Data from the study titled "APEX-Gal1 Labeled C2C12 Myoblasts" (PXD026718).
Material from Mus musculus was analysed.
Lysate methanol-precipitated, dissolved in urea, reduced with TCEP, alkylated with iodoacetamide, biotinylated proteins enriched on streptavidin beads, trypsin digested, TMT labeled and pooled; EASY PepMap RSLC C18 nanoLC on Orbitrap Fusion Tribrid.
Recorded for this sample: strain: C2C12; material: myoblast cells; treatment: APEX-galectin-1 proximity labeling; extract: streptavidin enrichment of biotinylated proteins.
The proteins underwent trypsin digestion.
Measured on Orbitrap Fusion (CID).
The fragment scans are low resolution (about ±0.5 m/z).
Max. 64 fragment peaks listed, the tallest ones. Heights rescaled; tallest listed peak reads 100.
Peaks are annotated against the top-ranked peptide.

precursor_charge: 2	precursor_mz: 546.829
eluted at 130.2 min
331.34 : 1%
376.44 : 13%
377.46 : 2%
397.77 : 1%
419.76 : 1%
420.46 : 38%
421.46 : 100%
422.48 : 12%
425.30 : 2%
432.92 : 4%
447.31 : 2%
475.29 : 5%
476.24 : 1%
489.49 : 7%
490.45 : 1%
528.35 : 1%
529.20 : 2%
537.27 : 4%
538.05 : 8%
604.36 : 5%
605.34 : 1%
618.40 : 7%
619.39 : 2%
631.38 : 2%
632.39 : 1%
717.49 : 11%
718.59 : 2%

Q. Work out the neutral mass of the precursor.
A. By the relation M = (m/z − 1.00728) × 2, M is 1091.643 Da.

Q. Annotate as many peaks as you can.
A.
- 376.44: y1
- 377.46: y1 M+1
- 432.92: y5^2
- 475.29: b4
- 476.24: b4 M+1
- 489.49: y2
- 490.45: y2 M+1
- 538.05: p-H2O^2
- 604.36: b5
- 605.34: b5 M+1
- 618.40: y3
- 619.39: y3 M+1
- 717.49: b6 or y4

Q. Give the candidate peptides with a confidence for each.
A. DLFVELK(+229.16)
Estimated confidence: almost certain, 98%

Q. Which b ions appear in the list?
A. b4 and b5.

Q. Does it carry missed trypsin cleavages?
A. None.